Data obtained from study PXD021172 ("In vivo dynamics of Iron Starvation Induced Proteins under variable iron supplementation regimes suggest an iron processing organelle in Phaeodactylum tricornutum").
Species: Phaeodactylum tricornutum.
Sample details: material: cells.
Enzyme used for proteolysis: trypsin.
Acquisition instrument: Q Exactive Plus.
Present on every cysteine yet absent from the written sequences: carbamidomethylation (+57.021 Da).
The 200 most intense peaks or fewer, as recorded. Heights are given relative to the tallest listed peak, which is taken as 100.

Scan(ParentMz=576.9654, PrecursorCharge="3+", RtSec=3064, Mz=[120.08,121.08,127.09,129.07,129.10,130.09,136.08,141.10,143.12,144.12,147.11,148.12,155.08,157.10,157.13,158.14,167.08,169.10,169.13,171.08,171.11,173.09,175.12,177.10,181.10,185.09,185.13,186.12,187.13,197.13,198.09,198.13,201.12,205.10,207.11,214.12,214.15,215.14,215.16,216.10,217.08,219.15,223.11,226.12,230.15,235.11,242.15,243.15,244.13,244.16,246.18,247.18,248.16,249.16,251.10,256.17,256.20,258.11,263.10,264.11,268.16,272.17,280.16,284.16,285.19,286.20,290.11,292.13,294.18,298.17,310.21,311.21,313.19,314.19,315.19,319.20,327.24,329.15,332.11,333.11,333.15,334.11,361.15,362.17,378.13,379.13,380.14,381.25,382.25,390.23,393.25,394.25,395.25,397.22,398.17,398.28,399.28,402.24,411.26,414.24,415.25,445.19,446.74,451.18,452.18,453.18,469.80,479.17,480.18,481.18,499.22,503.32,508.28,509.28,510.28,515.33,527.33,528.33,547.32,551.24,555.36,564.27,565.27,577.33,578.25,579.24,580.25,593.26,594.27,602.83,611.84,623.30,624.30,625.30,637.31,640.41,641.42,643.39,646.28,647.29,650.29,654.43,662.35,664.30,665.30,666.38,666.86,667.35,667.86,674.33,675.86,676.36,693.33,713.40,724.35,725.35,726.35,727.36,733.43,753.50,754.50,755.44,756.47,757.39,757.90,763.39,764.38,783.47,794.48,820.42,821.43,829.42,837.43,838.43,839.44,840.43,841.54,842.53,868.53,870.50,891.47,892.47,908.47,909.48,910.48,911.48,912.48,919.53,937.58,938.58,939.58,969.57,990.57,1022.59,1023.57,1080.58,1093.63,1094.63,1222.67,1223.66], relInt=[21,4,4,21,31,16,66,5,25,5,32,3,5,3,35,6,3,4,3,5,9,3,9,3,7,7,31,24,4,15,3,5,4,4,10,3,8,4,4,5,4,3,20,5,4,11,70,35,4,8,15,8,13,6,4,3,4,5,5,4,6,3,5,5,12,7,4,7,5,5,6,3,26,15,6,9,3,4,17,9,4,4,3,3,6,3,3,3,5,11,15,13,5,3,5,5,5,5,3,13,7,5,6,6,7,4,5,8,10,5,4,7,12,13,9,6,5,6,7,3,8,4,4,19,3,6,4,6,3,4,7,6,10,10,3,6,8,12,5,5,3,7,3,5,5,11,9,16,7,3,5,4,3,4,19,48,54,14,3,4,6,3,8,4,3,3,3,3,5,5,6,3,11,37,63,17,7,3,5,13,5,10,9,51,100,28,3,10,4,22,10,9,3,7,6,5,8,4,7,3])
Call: AGSYQEAIDKYLAATK
Match probability: 99%
PTMs: none; Chemical formula: C77H121N19O26; Intensity explained: 18%; Cleavages seen: 14 of 15; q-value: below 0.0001; Taxon: Phaeodactylum tricornutum; Neutral mass: 1727.874 Da; Residues the ladder does not order: I8-D9
Peaks accounted for:
- 129.07: b_2
- 129.10: y_1-18
- 130.09: y_1-17
- 136.08: imm. Y
- 147.11: y_1
- 148.12: y_1 iso1
- 198.09: b_3-18
- 216.10: b_3
- 230.15: y_2-18
- 248.16: y_2
- 319.20: y_3
- 361.15: b_4-18
- 390.23: y_4
- 446.74: y_8-17^2+
- 503.32: y_5
- 547.32: y_10^2+
- 602.83: y_11-18^2+
- 611.84: y_11^2+
- 666.38: y_6
- 666.86: y_12-18^2+
- 667.35: y_12-17^2+
- 667.86: y_12-17^2+ iso1
- 675.86: y_12^2+
- 676.36: y_12^2+ iso1
- 757.39: y_13^2+
- 757.90: y_13^2+ iso1
- 794.48: y_7
- 820.42: y_15-18^2+
- 829.42: y_15^2+
- 892.47: y_8-17
- 1022.59: y_9
- 1093.63: y_10
- 1094.63: y_10 iso1
- 1222.67: y_11
- 1223.66: y_11 iso1